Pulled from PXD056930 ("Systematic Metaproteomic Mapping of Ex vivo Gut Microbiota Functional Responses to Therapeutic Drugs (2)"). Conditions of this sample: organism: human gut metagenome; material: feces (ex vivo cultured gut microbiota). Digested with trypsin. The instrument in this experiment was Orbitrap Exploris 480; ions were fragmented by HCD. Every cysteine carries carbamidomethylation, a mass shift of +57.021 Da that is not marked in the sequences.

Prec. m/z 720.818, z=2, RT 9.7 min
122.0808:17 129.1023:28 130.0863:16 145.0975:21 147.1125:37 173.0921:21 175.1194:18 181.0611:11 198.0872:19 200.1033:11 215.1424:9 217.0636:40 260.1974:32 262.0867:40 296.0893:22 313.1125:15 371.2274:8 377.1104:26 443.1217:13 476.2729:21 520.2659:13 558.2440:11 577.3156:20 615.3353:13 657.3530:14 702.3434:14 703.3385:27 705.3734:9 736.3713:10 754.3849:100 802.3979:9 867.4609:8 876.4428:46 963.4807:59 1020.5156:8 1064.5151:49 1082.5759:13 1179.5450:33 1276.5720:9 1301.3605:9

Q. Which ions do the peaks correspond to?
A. y1 (147.1125), y2 (260.1974), y4 (476.2729), y5 (577.3156), y6 (705.3734), y8 (876.4428), y9 (963.4807), y10 (1064.5151), y11 (1179.5450), b2 (262.0867), b3 (377.1104), y1-H2O (129.1023), y1-NH3 (130.0863), y3-H2O (371.2274), y7-NH3 (802.3979), y12-NH3 (1276.5720), b2-CH4SO (198.0872), b3-CH4SO (313.1125)

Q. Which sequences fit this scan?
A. {"M[+15.9949]NDTSGNQTSELK": "99%"}

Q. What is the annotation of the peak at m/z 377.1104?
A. The ion b3 gives the peak at m/z 377.1104; it corresponds to the first 3 residues (MND), charge 1+.

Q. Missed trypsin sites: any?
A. None were missed.